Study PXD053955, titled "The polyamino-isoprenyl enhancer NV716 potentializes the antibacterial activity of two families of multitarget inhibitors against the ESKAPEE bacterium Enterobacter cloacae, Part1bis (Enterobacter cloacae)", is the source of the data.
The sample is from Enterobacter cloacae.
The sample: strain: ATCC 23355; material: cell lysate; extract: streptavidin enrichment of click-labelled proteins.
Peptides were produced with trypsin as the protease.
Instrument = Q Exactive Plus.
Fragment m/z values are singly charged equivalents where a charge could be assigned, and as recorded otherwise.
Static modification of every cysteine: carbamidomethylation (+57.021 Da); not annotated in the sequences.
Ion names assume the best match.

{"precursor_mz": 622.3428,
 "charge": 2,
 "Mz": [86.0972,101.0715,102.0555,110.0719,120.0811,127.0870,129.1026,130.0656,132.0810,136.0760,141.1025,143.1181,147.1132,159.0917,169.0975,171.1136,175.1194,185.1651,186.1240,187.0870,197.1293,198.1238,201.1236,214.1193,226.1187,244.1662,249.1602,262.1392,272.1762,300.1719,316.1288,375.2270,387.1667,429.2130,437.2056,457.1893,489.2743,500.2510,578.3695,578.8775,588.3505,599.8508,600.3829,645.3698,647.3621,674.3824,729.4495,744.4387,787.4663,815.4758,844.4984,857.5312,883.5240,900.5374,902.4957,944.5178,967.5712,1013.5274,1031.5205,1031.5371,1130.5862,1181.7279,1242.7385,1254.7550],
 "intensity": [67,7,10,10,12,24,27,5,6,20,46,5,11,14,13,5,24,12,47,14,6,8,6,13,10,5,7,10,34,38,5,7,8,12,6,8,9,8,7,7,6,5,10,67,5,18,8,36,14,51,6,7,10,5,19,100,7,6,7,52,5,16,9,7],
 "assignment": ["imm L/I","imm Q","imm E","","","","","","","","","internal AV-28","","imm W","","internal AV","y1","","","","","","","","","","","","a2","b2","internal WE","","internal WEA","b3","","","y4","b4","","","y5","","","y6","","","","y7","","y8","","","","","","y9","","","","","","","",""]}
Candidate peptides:
- LWEAVGVQVSR: very strong
Mass error: -0.8 ppm | Backbone bonds with an ion: 7 of 10 | Neutral mass: 1242.671 Da | Order not shown by the fragments: L1-W2, Q8-S10